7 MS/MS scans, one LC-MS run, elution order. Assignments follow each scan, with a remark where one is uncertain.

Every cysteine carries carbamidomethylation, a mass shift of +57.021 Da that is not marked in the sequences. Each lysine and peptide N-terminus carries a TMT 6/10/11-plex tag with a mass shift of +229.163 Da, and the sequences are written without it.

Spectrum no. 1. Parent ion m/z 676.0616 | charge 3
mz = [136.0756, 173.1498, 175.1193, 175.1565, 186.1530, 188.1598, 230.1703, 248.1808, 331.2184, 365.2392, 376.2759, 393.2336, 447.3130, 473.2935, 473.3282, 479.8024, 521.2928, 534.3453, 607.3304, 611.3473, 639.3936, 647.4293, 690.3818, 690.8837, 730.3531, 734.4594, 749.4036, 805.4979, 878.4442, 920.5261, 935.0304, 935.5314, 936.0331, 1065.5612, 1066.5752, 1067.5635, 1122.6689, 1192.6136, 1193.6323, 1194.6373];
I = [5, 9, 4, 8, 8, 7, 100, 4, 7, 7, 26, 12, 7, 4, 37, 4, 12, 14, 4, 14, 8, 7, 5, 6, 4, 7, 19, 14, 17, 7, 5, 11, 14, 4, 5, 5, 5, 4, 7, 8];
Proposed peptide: YQLDKDASISAK, probability 0.75; YQLDKDASLSAK, probability 0.20
The sequence fits with Ile and with Leu.
Observed mass: 2025.163 Da
Ions assigned (first sequence): 136.0756 -> Y immonium, 230.1703 -> whole tag, 365.2392 -> a(1), 376.2759 -> y(1), 393.2336 -> b(1), 447.3130 -> y(2), 521.2928 -> b(2), 534.3453 -> y(3), 611.3473 -> b(6)(2+), 639.3936 -> y(8)(2+), 647.4293 -> y(4), 690.3818 -> b(8)(2+), 690.8837 -> b(8)(2+) M+1, 734.4594 -> y(5), 749.4036 -> b(4), 805.4979 -> y(6), 920.5261 -> y(7)

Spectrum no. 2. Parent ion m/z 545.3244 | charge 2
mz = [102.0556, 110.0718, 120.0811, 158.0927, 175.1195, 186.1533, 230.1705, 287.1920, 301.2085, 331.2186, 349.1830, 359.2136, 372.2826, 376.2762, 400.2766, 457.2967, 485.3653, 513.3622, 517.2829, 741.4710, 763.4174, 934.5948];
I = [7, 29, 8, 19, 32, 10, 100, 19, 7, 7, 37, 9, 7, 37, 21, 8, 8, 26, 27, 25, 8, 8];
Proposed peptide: GILLDSSR, probability 0.98
Precursor error: -4.6 ppm
Matched intensity: 64%
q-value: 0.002
Taxon: Danio rerio
Observed mass: 1088.634 Da
Ions assigned: 158.0927 -> y(1)-NH3, 175.1195 -> y(1), 230.1705 -> whole tag, 287.1920 -> b(1), 349.1830 -> y(3), 372.2826 -> a(2), 400.2766 -> b(2), 485.3653 -> a(3), 513.3622 -> b(3), 741.4710 -> b(5)

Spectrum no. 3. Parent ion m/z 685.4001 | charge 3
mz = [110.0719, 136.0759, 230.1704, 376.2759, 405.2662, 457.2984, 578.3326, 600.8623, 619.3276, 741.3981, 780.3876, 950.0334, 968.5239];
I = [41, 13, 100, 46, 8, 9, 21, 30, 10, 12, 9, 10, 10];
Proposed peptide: TGKPMINLYSDK, probability 0.90
Precursor error: -3.2 ppm
Matched intensity: 73%
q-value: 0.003
Taxon: Danio rerio
Observed mass: 2053.178 Da
Ions assigned: 136.0759 -> Y immonium, 230.1704 -> whole tag, 376.2759 -> y(1), 578.3326 -> y(3), 600.8623 -> b(7)(2+), 741.3981 -> y(4), 968.5239 -> y(6)

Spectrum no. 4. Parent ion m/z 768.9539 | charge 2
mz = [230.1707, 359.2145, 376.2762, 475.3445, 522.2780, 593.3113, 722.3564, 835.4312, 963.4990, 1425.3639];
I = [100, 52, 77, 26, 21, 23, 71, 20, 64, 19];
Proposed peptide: EYAELQVVK, probability 0.99
Precursor error: -2.1 ppm
Matched intensity: 96%
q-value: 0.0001
Taxon: Danio rerio
Observed mass: 1535.893 Da
Ions assigned: 230.1707 -> whole tag, 359.2145 -> b(1), 376.2762 -> y(1), 475.3445 -> y(2), 522.2780 -> b(2), 593.3113 -> b(3), 722.3564 -> b(4), 835.4312 -> b(5), 963.4990 -> b(6)

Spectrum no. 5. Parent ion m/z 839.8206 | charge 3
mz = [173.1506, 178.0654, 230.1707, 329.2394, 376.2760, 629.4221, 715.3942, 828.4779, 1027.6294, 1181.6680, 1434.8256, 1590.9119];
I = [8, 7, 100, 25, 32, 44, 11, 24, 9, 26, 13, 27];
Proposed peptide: VNNASLVGVGYTQSLRPGVK, probability 0.90
Precursor error: -3.2 ppm
Matched intensity: 85%
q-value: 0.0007
Taxon: Danio rerio
Observed mass: 2516.440 Da
Ions assigned: 230.1707 -> whole tag, 329.2394 -> b(1), 376.2760 -> y(1), 629.4221 -> y(4), 715.3942 -> b(5), 828.4779 -> b(6), 1434.8256 -> y(11), 1590.9119 -> y(13)

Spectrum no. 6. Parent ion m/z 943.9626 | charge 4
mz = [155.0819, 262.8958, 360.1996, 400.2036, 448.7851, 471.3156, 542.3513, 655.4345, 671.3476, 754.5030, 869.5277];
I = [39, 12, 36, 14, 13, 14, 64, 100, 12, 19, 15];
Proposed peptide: ALGALVDSCAPGLCPDWDSWDQTKPVDNAR, probability 0.60
Observed mass: 3771.821 Da
Ions assigned: 155.0819 -> int(PG), 360.1996 -> y(3), 471.3156 -> b(3), 542.3513 -> b(4), 655.4345 -> b(5), 671.3476 -> y(6), 754.5030 -> b(6), 869.5277 -> b(7)

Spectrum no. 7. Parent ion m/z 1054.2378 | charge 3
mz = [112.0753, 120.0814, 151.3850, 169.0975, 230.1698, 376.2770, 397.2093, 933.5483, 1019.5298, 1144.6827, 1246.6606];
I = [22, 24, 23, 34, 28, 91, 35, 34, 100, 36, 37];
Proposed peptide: SILEMSELNPALDFLDPLSEDILK, probability 0.60
Observed mass: 3159.692 Da
Ions assigned: 120.0814 -> F immonium, 169.0975 -> int(PA), 230.1698 -> whole tag, 376.2770 -> y(1), 397.2093 -> int(PALD), 933.5483 -> y(6), 1019.5298 -> b(7), 1246.6606 -> b(9)

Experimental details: The origin of the sample is Danio rerio. Sample details: material: testis; time: 21 days exposure. The proteins underwent trypsin digestion. What were the spectra measured on? Q Exactive.